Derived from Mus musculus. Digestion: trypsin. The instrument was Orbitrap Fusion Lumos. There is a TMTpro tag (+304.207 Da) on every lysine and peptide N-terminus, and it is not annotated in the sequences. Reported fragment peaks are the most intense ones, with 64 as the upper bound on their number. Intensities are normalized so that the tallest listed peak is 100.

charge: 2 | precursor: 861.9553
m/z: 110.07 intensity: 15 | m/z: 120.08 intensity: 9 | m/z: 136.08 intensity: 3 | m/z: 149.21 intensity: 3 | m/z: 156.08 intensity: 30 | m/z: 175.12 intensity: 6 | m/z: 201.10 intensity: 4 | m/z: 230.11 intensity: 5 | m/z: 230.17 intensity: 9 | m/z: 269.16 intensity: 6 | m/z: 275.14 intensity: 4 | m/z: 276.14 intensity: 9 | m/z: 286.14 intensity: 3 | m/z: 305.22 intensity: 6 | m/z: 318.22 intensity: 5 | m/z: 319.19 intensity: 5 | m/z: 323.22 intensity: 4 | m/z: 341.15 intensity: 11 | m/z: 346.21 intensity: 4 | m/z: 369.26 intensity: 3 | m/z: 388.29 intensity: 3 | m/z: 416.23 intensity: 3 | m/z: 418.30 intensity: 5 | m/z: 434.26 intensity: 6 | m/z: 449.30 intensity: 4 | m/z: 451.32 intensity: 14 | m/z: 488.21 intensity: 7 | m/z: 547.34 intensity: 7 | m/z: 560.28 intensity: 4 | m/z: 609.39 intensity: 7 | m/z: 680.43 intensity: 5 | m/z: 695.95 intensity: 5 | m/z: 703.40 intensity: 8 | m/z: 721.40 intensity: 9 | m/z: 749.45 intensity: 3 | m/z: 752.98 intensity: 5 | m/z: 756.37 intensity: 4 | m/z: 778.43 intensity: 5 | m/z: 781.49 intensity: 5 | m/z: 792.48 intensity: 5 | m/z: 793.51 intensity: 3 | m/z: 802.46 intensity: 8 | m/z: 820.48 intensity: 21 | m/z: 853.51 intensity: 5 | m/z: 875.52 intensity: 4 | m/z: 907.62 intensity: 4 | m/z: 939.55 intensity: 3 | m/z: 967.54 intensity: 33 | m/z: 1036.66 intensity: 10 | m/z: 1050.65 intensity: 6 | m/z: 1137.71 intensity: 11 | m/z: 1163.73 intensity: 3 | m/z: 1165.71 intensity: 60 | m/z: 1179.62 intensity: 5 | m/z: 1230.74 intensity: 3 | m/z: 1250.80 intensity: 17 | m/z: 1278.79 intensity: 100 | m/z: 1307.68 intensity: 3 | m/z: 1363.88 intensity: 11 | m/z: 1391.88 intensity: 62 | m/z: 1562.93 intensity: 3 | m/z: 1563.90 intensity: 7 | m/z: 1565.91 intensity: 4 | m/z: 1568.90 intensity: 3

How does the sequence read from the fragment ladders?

Precursor m/z 861.9553 at 2+ works out to 1721.896 Da neutral mass.

y ions read from the C-terminal end; the starting point is water plus a proton (19.018):
y1 156.08: +137.06 = H
y2 269.16: +113.08 = L/I
y3 416.23: +147.07 = F
y(n) 756.37: +340.14 = unidentified residues
The last y ion falls 966.53 short of MH+, which corresponds to unidentified residues

b series read N-terminus first; origin at a proton (1.007):
b1 434.26: +433.25 = E with the terminal +304.21
b2 547.34: +113.08 = L/I
b4 721.40: +174.06 = a gap consistent with A + C, or S + S
b5 820.48: +99.08 = V
b6 967.54: +147.06 = F
b8 1179.62: +212.08 = a gap consistent with D + P
b9 1307.68: +128.06 = Q
From: last b ion; to: whole peptide (MH+ - H2O); difference: 397.21 = unidentified residues

Combined: EL<174.06>VF<212.08>QFLH. These steps give only the mass of each gap. L stands for leucine or isoleucine, which have the same mass.

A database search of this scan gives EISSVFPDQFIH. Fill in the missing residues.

174.06 = SS (calculated 174.064)
212.08 = PD (calculated 212.080)
Calculated mass 1721.895 Da; observed 1721.896 Da.

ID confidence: 99%
Marked peaks: 156.08 = y1; 269.16 = y2; 416.23 = y3; 756.37 = y6; 434.26 = b1; 547.34 = b2; 721.40 = b4; 820.48 = b5; 967.54 = b6; 1179.62 = b8; 1307.68 = b9; 703.40 = b4-H2O; 802.46 = b5-H2O; 792.48 = a5; 939.55 = a6; 341.15 = internal PDQ; 488.21 = internal FPDQ; 110.07 = immonium H; 120.08 = immonium F; 305.22 = intact tag